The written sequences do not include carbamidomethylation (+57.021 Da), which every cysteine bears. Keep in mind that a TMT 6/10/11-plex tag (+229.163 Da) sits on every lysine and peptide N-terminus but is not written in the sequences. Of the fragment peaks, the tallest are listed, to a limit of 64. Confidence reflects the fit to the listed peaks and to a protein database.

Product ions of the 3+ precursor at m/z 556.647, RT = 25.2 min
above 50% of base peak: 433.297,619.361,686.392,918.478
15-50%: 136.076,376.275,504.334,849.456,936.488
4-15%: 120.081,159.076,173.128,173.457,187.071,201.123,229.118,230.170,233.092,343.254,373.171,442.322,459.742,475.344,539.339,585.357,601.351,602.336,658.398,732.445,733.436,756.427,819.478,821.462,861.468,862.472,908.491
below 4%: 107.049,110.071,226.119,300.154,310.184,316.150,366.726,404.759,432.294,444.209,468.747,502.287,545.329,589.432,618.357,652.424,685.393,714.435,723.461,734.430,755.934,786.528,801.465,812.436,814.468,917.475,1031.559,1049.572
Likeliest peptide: LVDEYSLN[Deamidated]AGK
Probability: 99%
Molecular formula: C69[13C]8H124N14[15N]2O24
Share of listed intensity explained: 84%
Cleavages seen: 9 of 10
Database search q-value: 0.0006
Organism: Homo sapiens
Precursor neutral mass: 1666.919 Da
Residues the ladder does not order: D3-E4
Annotation:
- imm. Y, 136.076
- int N[Deamidated]A-28, 159.076
- int SL-28, 173.128
- int N[Deamidated]A, 187.071
- int SL, 201.123
- int LN[Deamidated], 229.118
- tag ion, 230.170
- int LN[Deamidated]A, 300.154
- y4^2, 310.184
- int SLN[Deamidated], 316.150
- b1, 343.254
- y5^2, 366.726
- y1, 376.275
- y2, 433.297
- b2, 442.322
- y3, 504.334
- b3-18, 539.339
- y4-18, 601.351
- y4-17, 602.336
- y4, 619.361
- a4, 658.398
- b4, 686.392
- y5, 732.445
- y6-18, 801.465
- y6, 819.478
- a5, 821.462
- b5, 849.456
- a6, 908.491
- b6-18, 918.478
- b6, 936.488
- b7-18, 1031.559
- b7, 1049.572

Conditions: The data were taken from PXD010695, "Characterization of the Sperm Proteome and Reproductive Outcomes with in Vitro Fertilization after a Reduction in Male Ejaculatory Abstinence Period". The sample was prepared from Homo sapiens. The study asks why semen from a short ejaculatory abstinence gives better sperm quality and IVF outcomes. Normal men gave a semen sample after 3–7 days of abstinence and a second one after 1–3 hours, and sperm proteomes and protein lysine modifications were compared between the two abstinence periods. Conditions of this sample: material: sperm from semen; clinical group: normal. The digesting enzyme was trypsin. Measured on Orbitrap Fusion (HCD).